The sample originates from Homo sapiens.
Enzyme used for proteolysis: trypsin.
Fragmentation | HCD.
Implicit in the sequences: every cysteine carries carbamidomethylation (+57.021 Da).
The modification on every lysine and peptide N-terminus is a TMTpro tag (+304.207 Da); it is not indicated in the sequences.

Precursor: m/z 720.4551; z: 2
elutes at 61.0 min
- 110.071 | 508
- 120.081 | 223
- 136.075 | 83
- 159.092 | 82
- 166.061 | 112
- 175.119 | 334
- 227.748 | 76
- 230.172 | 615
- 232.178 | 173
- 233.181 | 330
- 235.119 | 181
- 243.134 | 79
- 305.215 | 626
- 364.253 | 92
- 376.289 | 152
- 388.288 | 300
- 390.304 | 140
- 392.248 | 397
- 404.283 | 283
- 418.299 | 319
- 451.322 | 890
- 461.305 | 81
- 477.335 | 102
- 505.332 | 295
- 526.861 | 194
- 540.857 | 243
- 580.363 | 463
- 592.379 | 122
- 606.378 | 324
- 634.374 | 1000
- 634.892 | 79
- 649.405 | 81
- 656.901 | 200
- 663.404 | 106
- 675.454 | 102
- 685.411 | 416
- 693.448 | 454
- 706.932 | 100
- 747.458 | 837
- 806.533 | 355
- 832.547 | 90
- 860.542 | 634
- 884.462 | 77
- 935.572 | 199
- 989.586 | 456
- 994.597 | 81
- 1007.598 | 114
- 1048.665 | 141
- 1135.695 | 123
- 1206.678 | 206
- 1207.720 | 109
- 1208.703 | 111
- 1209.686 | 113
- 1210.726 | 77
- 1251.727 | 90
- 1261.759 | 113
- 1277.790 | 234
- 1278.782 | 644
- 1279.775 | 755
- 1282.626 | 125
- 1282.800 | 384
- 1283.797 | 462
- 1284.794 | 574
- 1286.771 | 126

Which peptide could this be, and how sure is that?
SLELLEK
Reliability: very high, 98%

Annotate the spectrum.
451.322 = y1, 580.363 = y2, 693.448 = y3, 806.533 = y4, 935.572 = y5, 1048.665 = y6, 392.248 = b1, 505.332 = b2, 634.374 = b3, 747.458 = b4, 860.542 = b5, 989.586 = b6, 364.253 = a1, 477.335 = a2, 606.378 = a3, 832.547 = a5, 305.215 = whole tag

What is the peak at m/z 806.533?
It is y4 at m/z 806.533: the last 4 residues (LLEK), charge 1+.

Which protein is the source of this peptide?
Anaphase-promoting complex subunit 2 (ANAPC2, Q9UJX6), residues 128 to 134.